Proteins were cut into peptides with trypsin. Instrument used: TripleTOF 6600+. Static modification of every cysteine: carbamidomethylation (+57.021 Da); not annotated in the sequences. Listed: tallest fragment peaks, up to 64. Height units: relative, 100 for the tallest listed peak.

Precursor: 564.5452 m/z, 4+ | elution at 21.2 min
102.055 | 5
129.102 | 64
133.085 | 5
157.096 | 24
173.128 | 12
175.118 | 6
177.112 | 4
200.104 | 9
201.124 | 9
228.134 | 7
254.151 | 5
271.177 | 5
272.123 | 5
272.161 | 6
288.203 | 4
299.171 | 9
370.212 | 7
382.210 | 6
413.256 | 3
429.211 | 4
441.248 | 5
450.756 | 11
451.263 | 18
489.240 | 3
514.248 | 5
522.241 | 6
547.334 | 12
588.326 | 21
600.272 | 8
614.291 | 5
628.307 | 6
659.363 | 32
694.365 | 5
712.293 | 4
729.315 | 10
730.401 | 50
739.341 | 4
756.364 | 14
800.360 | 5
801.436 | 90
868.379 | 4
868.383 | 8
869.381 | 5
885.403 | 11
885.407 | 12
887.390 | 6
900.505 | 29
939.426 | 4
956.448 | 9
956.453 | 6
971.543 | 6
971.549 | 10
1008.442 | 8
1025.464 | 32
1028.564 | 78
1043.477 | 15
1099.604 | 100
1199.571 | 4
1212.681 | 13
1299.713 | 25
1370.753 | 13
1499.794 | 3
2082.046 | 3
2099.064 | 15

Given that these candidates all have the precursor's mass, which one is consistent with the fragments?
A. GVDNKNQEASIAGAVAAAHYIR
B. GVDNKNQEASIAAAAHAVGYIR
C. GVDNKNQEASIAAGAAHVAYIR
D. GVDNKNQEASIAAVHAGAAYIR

A, i.e. GVDNKNQEASIAGAVAAAHYIR.

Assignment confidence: 99%
Annotation: y11 (1099.604), y7 (801.436), y10 (1028.564), a2 (129.102), y6 (730.401), b10-H2O (1025.464), y5 (659.363), y8 (900.505), y13 (1299.713), b2 (157.096), y4 (588.326), y3 (451.263), b10 (1043.477), y20 (2099.064), b7 (756.364), y12 (1212.681), y14 (1370.753), int SI-CO (173.128), b8 (885.407), y8++ (450.756), int AGA (200.104), b9 (956.448), int AGAV (299.171), int SI (201.124), int GAV (228.134), b10++ (522.241), b6 (628.307), y1 (175.118), y9 (971.543), int ASI (272.161), b3 (272.123), y2-NH3 (271.177), immonium E (102.055), int ASI-H2O (254.151), b7-NH3 (739.341), b8-NH3 (868.379), y2 (288.203), y15 (1499.794), y20-NH3 (2082.046)